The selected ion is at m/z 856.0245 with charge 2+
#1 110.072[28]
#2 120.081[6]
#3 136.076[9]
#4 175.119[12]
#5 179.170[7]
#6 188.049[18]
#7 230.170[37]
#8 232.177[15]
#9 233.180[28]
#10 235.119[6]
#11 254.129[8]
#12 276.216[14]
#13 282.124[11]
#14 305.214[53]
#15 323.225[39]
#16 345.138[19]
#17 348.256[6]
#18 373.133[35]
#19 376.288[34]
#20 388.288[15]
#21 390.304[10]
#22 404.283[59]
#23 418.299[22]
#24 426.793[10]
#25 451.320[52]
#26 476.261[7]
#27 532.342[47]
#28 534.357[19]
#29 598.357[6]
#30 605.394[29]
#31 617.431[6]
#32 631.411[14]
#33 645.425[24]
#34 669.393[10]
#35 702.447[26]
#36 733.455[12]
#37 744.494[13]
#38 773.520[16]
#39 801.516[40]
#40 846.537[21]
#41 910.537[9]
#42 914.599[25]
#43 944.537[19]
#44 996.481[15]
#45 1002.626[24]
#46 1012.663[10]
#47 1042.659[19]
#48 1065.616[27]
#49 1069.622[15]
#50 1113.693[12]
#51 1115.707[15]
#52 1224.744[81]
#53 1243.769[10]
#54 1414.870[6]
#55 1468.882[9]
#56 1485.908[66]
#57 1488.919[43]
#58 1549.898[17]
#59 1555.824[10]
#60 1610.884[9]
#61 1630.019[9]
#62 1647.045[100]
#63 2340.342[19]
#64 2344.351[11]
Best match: (+304.21)-VQLGVLQAM(+15.99)K(+304.21) (confident)
PTMs: a TMTpro tag on the N-terminus, oxidation on M9 and a TMTpro tag on K10
Monoisotopic mass: 1710.0359 Da
Matched intensity: 40%
Cleavages seen: 9 of 9
Neutral mass: 1710.034 Da
Stretches of unproven order: none
Fragment ions: 305.21 = intact tag, 376.29 = a(1), 404.28 = b(1), 451.32 = y(1), 532.34 = b(2), 534.36 = y(2)-CH4SO, 598.36 = y(2), 605.39 = y(3)-CH4SO, 617.43 = a(3), 645.43 = b(3), 669.39 = y(3), 702.45 = b(4), 733.46 = y(4)-CH4SO, 773.52 = a(5), 801.52 = b(5), 846.54 = y(5)-CH4SO, 910.54 = y(5), 914.60 = b(6), 1002.63 = y(7)-CH4SO, 1042.66 = b(7), 1113.69 = b(8), 1115.71 = y(8)-CH4SO, 1243.77 = y(9)-CH4SO

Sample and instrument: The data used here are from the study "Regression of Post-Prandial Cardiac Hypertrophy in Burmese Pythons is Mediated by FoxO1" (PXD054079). The analysed material came from Python bivittatus. Digestion was done with trypsin. Run on Q Exactive HF-X. The peak lists were processed by MaxQuant, which moves fragments of known charge to their 1+ m/z.